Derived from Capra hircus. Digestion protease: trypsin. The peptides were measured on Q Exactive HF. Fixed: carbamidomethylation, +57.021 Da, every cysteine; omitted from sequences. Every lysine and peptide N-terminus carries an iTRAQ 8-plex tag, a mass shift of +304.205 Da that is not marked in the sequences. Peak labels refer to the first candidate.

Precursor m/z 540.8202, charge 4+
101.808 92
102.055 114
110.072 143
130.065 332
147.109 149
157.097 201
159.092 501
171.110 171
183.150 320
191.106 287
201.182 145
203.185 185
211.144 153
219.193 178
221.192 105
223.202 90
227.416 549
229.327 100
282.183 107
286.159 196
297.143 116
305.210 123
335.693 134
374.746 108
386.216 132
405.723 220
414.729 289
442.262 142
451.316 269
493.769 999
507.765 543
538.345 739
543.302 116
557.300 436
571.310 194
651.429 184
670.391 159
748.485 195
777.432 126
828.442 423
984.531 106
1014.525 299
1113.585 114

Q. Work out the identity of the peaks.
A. 538.345 is y2, 507.765 is b6^2, 159.092 is imm. W, 557.300 is b7^2, 828.442 is b5, 183.150 is int PL-CO, 1014.525 is b6, 414.729 is b5^2, 451.316 is y1, 405.723 is b5-H2O^2, 286.159 is b2^2, 748.485 is y4, 571.310 is b2, 651.429 is y3, 211.144 is int PL, 110.072 is imm. H, 442.262 is b1, 335.693 is b3^2, 386.216 is b4^2, 305.210 is whole tag, 102.055 is imm. E, 1113.585 is b7, 374.746 is y4^2

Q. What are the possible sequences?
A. HEVTGWVLVSPLSK
Confidence: near certain, 99%